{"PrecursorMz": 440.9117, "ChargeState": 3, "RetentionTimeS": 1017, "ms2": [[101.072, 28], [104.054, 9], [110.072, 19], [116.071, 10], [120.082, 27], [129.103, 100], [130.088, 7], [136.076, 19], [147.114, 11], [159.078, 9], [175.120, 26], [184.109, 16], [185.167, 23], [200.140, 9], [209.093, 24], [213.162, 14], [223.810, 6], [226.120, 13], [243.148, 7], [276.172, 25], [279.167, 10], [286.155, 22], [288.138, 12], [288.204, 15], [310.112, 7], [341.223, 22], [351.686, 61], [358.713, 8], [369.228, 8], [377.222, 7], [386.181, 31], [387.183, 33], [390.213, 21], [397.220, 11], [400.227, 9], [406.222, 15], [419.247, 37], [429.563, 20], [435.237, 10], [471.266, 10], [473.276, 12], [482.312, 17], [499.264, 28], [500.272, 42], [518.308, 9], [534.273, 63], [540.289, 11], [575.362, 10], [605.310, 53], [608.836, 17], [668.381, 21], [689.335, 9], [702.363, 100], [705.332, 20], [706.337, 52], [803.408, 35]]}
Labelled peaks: y1 +R = 175.120, y2 +L = 288.204, y3 +M = 419.247, y4 +D = 534.273, y5 +A = 605.310, y6 +P = 702.363, y6^2 = 351.686, y7 +T = 803.408, b2 +NK = 243.148, b3 +F = 390.213, b4 +K = 518.308, b6^2 +TP = 358.713, b2-NH3 = 226.120, prec-NH3^3 = 435.237, internal FKT = 377.222, imm(M) = 104.054, imm(F) = 120.082
Best hit: NKFKTPADMLR - near certain
Mods: none
Elemental formula: C58H97N17O16S
Calculated mass: 1319.7020 Da
Matched intensity: 39%
Bonds covered: 9 of 10
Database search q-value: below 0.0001
Observed mass: 1319.713 Da

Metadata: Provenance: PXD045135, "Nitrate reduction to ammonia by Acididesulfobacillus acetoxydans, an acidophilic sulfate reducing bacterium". Material from Acididesulfobacillus acetoxydans was analysed. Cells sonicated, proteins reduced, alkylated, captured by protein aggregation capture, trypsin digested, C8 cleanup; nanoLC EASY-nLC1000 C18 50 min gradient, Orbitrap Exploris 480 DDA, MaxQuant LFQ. Sample details: strain: DSM 29876; material: cells; medium: anoxic basal medium with glycerol and yeast extract; time: mid-exponential phase; treatment: nitrate as electron acceptor (20 mM nitrate). Enzymatic digestion was performed using trypsin. Instrument = Orbitrap Exploris 480; fragmentation = HCD.